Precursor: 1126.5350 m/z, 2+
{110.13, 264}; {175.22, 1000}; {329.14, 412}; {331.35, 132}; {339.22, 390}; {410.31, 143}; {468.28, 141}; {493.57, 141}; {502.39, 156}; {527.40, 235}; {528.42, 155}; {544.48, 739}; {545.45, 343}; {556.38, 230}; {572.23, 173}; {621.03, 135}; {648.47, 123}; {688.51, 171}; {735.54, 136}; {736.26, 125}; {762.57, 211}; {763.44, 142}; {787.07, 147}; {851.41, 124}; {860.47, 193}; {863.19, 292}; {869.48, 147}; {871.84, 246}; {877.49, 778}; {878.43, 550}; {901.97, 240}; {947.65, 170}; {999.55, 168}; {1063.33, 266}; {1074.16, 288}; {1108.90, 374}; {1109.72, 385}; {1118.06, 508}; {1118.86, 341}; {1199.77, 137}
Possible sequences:
1) (-17.03)-QLNATHNDSVSSEQVDNVRR [99%]
Formula: C90H146N32O36
Calculated monoisotopic mass: 2251.0577 Da
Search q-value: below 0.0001
Measured neutral mass: 2251.055 Da
Peak annotations: {"y1": 175.22, "y2": 331.35, "y4": 544.48, "y12 2+": 688.51, "y15 2+": 871.84, "b3": 339.22, "b4": 410.31, "b6": 648.47, "b7": 762.57, "b8": 877.49, "y4-NH3": 527.40, "y7-NH3": 869.48, "b8-NH3": 860.47, "immonium H": 110.13, "y4 iso1": 545.45, "b8 iso1": 878.43}

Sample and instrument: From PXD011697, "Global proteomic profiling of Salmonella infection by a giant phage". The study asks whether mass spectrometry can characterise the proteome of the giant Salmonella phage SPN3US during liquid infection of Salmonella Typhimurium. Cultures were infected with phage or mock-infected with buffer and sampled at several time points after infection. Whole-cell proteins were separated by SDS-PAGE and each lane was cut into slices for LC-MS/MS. Recorded for this sample: organism: Salmonella enterica serovar Typhimurium; material: cells; medium: M9CA medium with glucose. Proteins were subjected to digestion with trypsin. Instrument = Orbitrap Fusion Lumos. Fragments were measured at unit resolution, so match them within 0.5 m/z.